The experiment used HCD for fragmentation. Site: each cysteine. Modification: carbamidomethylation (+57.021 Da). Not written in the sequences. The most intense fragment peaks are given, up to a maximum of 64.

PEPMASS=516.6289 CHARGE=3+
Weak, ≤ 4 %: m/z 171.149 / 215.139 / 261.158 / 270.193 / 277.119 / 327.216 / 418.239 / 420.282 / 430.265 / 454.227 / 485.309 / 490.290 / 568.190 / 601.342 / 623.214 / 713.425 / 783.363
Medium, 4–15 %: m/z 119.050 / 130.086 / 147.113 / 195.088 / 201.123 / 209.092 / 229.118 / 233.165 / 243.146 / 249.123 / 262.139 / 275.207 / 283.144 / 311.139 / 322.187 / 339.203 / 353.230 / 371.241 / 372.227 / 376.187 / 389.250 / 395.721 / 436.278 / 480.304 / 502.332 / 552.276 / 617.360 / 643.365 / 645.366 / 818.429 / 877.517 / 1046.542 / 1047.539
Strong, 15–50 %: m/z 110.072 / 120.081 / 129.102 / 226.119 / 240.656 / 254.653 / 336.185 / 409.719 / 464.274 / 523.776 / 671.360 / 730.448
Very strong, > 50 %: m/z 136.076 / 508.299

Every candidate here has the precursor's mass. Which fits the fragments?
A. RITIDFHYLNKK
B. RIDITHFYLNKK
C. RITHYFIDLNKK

C, that is, RITHYFIDLNKK.

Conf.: 99%
Annotated peaks: {"y1 +K": 147.11, "y2 +K": 275.21, "y3 +N": 389.25, "y4 +L": 502.33, "y5 +D": 617.36, "y6 +I": 730.45, "y7 +F": 877.52, "b2 +RI": 270.19, "b3 +T": 371.24, "b4 +H": 508.30, "b4++": 254.65, "b5 +Y": 671.36, "b5++": 336.19, "b6 +F": 818.43, "b6++": 409.72, "b8 +ID": 1046.54, "b8++": 523.78, "y1-H2O": 129.10, "y1-NH3": 130.09, "y3-NH3": 372.23, "y4-NH3": 485.31, "y6-NH3": 713.43, "b3-H2O": 353.23, "b4-H2O": 490.29, "a4": 480.30, "a5": 643.37, "internal ID-CO": 201.12, "internal IT": 215.14, "internal ID": 229.12, "internal FI-CO": 233.17, "internal NK": 243.15, "internal FI": 261.16, "internal YF-CO": 283.14, "internal YF": 311.14, "internal FID": 376.19, "Imm-H": 110.07, "Imm-F": 120.08, "Imm-Y": 136.08, "b8 isotope": 1047.54}